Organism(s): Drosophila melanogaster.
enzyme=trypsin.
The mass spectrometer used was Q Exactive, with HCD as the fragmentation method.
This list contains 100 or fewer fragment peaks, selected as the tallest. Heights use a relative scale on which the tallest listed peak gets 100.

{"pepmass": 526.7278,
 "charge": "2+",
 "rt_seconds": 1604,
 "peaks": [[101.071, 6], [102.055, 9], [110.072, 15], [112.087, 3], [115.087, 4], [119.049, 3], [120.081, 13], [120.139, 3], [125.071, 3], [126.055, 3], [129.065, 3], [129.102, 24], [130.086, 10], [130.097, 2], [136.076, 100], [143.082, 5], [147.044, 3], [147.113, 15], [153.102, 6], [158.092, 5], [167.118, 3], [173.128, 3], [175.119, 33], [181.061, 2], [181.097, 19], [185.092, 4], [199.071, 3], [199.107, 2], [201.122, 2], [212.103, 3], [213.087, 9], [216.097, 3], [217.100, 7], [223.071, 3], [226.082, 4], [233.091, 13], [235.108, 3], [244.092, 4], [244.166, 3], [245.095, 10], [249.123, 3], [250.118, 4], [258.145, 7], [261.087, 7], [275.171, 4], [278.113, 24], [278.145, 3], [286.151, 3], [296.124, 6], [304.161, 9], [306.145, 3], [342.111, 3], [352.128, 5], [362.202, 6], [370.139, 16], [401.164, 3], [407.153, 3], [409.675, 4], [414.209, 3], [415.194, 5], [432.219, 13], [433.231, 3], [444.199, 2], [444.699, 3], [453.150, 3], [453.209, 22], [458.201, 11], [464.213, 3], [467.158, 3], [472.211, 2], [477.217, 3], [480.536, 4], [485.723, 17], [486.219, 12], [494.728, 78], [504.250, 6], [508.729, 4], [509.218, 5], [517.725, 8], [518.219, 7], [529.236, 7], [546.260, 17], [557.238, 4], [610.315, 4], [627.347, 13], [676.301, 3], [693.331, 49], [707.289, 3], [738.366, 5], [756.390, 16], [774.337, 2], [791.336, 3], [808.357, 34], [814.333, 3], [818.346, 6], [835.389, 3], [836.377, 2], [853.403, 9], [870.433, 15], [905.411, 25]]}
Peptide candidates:
#1 M[Oxidation]PDFNQER | 0.99
Formula: C43H65N13O16S
Mass error: +1.7 ppm
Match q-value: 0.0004
Order not shown by the fragments: none
What each peak is: {"precursor-CH4SO 2+": 494.728, "y5": 693.331, "y6": 808.357, "y1": 175.119, "y7": 905.411, "y7 2+": 453.209, "b2-CH4SO": 181.097, "y4": 546.260, "y3": 432.219, "imm. F": 120.081, "b2": 245.095, "y2": 304.161, "imm. E": 102.055, "precursor-H2O 2+": 517.725, "y4-NH3": 529.236, "a2": 217.100, "imm. Q": 101.071, "b3-CH4SO": 296.124, "y1-NH3": 158.092, "y3-NH3": 415.194, "b5-CH4SO": 557.238, "imm. R-NH3": 112.087, "y6-NH3": 791.336, "b3-H2O": 342.111, "y7-NH3 2+": 444.699, "b7-CH4SO": 814.333, "y5-NH3": 676.301, "y2-H2O": 286.151, "y3-H2O": 414.209, "y7-H2O 2+": 444.199}